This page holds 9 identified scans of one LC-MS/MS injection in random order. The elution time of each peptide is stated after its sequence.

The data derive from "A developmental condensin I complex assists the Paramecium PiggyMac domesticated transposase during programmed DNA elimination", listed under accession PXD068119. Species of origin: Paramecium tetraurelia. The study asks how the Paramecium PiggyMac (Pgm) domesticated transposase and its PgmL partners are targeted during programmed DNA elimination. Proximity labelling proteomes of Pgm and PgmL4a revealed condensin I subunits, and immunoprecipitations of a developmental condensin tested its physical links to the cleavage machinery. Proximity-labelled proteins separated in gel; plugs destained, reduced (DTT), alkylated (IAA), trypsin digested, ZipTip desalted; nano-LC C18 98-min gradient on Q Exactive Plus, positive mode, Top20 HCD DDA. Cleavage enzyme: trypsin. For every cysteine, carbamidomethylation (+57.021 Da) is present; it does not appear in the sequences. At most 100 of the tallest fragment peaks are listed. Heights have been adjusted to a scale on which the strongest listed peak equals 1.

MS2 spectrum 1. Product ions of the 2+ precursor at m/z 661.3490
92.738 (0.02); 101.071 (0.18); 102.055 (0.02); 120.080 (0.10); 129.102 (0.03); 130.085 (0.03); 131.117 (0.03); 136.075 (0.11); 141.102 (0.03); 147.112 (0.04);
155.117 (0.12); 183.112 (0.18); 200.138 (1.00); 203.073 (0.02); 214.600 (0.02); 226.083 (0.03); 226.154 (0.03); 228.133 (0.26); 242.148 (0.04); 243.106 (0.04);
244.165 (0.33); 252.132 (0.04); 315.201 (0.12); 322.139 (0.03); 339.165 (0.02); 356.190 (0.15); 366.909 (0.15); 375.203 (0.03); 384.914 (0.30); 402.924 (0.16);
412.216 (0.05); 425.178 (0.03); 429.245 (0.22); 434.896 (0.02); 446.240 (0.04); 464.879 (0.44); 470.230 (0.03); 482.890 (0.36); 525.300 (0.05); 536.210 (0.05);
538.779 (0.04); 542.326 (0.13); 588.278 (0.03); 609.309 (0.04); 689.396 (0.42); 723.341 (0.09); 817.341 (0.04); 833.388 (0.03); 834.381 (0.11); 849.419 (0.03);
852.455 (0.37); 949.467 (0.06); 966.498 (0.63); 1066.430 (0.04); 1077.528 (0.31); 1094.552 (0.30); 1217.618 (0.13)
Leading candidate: NLQNYFLNAPK (high, 99%)
Ion assignments: 147.112 (y1); 244.165 (y2); 315.201 (y3); 429.245 (y4); 542.326 (y5); 689.396 (y6); 852.455 (y7); 966.498 (y8); 1094.552 (y9); 228.133 (b2); 356.190 (b3); 470.230 (b4); 129.102 (y1-H2O); 130.085 (y1-NH3); 226.154 (y2-H2O); 412.216 (y4-NH3); 525.300 (y5-NH3); 949.467 (y8-NH3); 1077.528 (y9-NH3); 339.165 (b3-NH3); 200.138 (a2); 242.148 (internal LQ); 243.106 (internal QN); 375.203 (internal FLN); 425.178 (internal NYF); 446.240 (internal FLNA); 101.071 (Imm-Q); 120.080 (Imm-F); 136.075 (Imm-Y)
Eluted at 56.5 min

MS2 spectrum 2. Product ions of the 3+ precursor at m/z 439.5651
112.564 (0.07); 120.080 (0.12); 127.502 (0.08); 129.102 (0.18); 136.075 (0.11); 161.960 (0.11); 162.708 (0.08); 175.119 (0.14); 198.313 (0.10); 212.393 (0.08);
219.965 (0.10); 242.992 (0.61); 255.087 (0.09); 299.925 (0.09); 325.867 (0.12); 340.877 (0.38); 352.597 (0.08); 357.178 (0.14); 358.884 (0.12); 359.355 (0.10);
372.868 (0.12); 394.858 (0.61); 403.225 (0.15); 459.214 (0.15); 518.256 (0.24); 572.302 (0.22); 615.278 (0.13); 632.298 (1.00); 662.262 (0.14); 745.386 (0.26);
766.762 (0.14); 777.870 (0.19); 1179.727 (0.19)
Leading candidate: SKDQILNDVER (high, 99%)
Ion assignments: 175.119 (y1); 403.225 (y3); 518.256 (y4); 632.298 (y5); 745.386 (y6); 459.214 (b4); 572.302 (b5); 615.278 (y5-NH3); 357.178 (internal DQI)
Eluted at 26.6 min

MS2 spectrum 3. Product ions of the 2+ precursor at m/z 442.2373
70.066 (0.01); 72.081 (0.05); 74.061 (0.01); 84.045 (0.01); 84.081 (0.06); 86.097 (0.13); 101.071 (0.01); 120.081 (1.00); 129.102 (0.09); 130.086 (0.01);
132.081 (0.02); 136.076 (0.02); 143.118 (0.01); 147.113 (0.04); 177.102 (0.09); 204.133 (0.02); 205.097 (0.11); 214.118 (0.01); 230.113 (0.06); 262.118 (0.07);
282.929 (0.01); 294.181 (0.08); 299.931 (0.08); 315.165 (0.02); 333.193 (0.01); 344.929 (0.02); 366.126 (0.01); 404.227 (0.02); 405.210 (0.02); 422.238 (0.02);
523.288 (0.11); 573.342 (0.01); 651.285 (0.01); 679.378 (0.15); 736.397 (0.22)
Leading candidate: FGGVTQFK (high, 99%)
Ion assignments: 147.113 (y1); 294.181 (y2); 422.238 (y3); 523.288 (y4); 679.378 (y6); 736.397 (y7); 205.097 (b2); 262.118 (b3); 129.102 (y1-H2O); 130.086 (y1-NH3); 404.227 (y3-H2O); 405.210 (y3-NH3); 177.102 (a2); 214.118 (internal GGV); 230.113 (internal TQ); 315.165 (internal GGVT); 72.081 (Imm-V); 74.061 (Imm-T); 84.045 (Imm-Q-NH3); 84.081 (Imm-K-NH3); 101.071 (Imm-Q); 120.081 (Imm-F)
Eluted at 33.6 min

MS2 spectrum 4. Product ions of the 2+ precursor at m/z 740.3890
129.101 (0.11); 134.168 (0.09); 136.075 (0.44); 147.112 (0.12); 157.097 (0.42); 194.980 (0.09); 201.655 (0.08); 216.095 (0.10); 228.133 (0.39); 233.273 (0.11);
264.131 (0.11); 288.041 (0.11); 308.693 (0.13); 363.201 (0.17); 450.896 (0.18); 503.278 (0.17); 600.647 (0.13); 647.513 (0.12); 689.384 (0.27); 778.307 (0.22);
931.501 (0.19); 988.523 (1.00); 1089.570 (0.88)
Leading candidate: VGAYTGEISVEQVK (high, 99%)
Ion assignments: 147.112 (y1); 503.278 (y4); 689.384 (y6); 931.501 (y8); 988.523 (y9); 1089.570 (y10); 157.097 (b2); 228.133 (b3); 129.101 (a2); 136.075 (Imm-Y)
Eluted at 44.6 min

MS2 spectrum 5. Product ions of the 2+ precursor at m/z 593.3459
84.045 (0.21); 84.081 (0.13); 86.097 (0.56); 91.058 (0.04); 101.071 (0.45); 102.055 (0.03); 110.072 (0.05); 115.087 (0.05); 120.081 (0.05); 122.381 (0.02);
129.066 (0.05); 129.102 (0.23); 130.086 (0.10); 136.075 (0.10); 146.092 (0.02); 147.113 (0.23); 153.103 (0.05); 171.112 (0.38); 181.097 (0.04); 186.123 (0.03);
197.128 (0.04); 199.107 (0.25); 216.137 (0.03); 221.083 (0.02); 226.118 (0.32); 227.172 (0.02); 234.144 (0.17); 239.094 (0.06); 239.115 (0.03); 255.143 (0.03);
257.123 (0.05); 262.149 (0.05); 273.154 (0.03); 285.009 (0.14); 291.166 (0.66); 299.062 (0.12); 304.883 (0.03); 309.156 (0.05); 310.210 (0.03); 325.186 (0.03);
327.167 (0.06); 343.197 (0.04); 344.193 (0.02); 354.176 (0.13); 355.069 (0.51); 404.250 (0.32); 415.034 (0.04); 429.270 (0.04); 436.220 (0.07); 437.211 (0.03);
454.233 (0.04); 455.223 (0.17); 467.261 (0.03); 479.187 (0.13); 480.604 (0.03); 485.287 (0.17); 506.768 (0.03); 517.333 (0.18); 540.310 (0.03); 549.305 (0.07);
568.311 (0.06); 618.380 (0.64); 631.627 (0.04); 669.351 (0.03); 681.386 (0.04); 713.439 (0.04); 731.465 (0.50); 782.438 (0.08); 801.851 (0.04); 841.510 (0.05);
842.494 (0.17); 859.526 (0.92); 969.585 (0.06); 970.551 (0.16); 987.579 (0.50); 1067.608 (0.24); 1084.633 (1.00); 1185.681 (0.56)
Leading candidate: TPQQITLIGSK (high, 99%)
Ion assignments: 147.113 (y1); 234.144 (y2); 291.166 (y3); 404.250 (y4); 517.333 (y5); 618.380 (y6); 731.465 (y7); 859.526 (y8); 987.579 (y9); 1084.633 (y10); 199.107 (b2); 327.167 (b3); 455.223 (b4); 568.311 (b5); 669.351 (b6); 782.438 (b7); 129.102 (y1-H2O); 130.086 (y1-NH3); 216.137 (y2-H2O); 273.154 (y3-H2O); 841.510 (y8-H2O); 842.494 (y8-NH3); 970.551 (y9-NH3); 485.287 (y9-H2O++); 1067.608 (y10-NH3); 181.097 (b2-H2O); 309.156 (b3-H2O); 437.211 (b4-H2O); 171.112 (a2); 540.310 (a5); 1185.681 (precursor); 226.118 (internal PQ); 257.123 (internal QQ); 325.186 (internal QIT-H2O); 343.197 (internal QIT); 354.176 (internal PQQ); 467.261 (internal PQQI); 84.045 (Imm-Q-NH3); 84.081 (Imm-K-NH3); 86.097 (Imm-L/I); 101.071 (Imm-Q)
Eluted at 40.5 min

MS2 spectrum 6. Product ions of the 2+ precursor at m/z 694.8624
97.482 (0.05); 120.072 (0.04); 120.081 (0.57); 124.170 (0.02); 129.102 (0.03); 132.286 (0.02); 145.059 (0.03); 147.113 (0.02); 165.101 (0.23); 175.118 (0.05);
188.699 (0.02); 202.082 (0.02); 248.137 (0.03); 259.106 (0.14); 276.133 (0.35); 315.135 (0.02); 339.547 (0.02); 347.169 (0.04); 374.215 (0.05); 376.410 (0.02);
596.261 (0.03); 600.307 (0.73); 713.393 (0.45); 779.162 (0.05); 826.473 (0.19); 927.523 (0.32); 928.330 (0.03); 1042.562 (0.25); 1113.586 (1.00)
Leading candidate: FQADTLLPEAQR (high, 99%)
Ion assignments: 175.118 (y1); 374.215 (y3); 600.307 (y5); 713.393 (y6); 826.473 (y7); 927.523 (y8); 1042.562 (y9); 1113.586 (y10); 276.133 (b2); 347.169 (b3); 259.106 (b2-NH3); 248.137 (a2); 120.081 (Imm-F)
Eluted at 52.6 min

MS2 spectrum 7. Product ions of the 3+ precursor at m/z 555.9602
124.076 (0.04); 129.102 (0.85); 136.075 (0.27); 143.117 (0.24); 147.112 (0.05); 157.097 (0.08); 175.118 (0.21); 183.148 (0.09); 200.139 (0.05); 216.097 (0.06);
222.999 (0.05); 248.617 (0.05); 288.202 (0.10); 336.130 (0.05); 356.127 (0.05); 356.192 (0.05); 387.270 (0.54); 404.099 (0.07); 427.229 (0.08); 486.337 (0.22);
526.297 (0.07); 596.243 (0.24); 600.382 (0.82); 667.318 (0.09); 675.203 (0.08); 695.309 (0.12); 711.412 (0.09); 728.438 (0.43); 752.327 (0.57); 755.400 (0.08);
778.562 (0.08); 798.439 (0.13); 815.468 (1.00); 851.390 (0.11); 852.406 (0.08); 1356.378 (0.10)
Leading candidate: GVSEHQNVSQNVVLR (high, 99%)
Ion assignments: 175.118 (y1); 288.202 (y2); 387.270 (y3); 486.337 (y4); 600.382 (y5); 728.438 (y6); 815.468 (y7); 157.097 (b2); 752.327 (b7); 851.390 (b8); 711.412 (y6-NH3); 798.439 (y7-NH3); 129.102 (a2); 216.097 (internal SQ)
Eluted at 25.1 min

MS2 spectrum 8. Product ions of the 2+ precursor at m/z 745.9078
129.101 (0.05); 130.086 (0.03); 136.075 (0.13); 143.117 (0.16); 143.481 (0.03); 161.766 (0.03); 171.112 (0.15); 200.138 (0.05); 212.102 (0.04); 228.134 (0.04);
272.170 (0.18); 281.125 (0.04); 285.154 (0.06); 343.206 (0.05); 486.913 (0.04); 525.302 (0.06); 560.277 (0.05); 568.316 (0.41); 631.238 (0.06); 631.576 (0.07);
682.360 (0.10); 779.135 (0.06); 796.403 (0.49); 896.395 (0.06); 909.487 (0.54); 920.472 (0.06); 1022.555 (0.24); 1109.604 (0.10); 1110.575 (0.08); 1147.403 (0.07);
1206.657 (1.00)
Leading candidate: AVNPSLLNNPQAPR (high, 99%)
Ion assignments: 272.170 (y2); 343.206 (y3); 568.316 (y5); 682.360 (y6); 796.403 (y7); 909.487 (y8); 1109.604 (y10); 1206.657 (y11); 171.112 (b2); 285.154 (b3); 143.117 (a2); 200.138 (internal LN-CO); 212.102 (internal NP); 228.134 (internal LN); 525.302 (internal PSLLN)
Eluted at 40.7 min

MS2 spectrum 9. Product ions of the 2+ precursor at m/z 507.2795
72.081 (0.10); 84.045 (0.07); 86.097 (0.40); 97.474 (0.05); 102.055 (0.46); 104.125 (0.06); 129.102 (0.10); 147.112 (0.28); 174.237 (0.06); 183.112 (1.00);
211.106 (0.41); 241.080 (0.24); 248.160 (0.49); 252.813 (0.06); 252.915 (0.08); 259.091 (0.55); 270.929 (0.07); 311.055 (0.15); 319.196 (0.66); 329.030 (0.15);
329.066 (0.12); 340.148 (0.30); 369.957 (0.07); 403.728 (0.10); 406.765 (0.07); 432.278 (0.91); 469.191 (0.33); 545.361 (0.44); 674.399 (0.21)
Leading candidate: (-17.03)-QVEEILATK (high, 99%)
Ion assignments: 147.112 (y1); 248.160 (y2); 319.196 (y3); 432.278 (y4); 545.361 (y5); 674.399 (y6); 211.106 (b2); 340.148 (b3); 469.191 (b4); 129.102 (y1-H2O); 84.045 (a1); 183.112 (a2); 241.080 (internal EE-H2O); 259.091 (internal EE); 72.081 (Imm-V); 86.097 (Imm-L/I); 102.055 (Imm-E)
Eluted at 67.0 min